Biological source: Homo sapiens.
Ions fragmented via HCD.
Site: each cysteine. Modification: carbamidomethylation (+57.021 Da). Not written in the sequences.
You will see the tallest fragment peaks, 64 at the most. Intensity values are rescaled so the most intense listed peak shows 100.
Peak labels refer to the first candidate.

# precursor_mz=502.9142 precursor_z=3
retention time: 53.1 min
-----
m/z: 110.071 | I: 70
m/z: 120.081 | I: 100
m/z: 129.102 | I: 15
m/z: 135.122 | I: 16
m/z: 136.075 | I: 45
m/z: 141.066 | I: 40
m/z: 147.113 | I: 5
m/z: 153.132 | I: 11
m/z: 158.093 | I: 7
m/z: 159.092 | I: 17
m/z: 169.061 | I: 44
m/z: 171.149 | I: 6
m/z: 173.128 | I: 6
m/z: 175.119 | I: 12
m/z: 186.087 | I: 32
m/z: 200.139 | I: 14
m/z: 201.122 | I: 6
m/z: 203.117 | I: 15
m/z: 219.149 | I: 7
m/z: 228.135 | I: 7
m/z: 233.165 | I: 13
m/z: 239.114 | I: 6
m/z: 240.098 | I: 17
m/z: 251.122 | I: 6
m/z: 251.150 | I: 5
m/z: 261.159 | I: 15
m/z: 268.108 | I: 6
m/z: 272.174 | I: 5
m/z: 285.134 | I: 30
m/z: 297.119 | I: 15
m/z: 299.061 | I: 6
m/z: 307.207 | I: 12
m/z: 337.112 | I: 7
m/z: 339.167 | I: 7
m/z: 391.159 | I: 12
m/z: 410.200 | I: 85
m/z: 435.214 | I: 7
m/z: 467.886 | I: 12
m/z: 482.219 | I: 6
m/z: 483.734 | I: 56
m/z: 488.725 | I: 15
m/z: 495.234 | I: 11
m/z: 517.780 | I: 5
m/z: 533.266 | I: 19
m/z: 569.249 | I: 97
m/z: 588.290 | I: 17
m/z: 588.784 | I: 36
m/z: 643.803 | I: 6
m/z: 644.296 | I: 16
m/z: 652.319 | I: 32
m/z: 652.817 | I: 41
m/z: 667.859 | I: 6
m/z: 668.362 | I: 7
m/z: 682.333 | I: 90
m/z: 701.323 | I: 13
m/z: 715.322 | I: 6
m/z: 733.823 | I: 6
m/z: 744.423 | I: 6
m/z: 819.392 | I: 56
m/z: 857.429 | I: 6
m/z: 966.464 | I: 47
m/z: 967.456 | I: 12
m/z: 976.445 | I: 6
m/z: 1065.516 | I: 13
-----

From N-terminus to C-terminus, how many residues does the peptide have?
12 residues in total.

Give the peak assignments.
y1 175.12 | y3 482.22 | y4 569.25 | y5 682.33 | y6 819.39 | y6++ 410.20 | y7 966.46 | y7++ 483.73 | y8++ 533.27 | b2 186.09 | y9-H2O++ 588.29 | y9-NH3++ 588.78 | y10-H2O++ 652.32 | y10-NH3++ 652.82 | b2-NH3 169.06 | b3-NH3 297.12 | a2 158.09 | IS-CO internal 173.13 | QV-CO internal 200.14 | IS internal 201.12 | QV internal 228.14 | HI internal 251.15 | FH internal 285.13 | immonium H 110.07 | immonium F 120.08

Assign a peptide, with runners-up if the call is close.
{"ANQQVFHISCFR": "99%"}

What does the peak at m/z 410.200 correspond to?
Identity of m/z 410.200: y6++ - the last 6 residues (HISCFR), charge 2+.

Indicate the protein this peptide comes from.
LIM domain and actin-binding protein 1 (LIMA1, Q9UHB6), residues 405 to 416.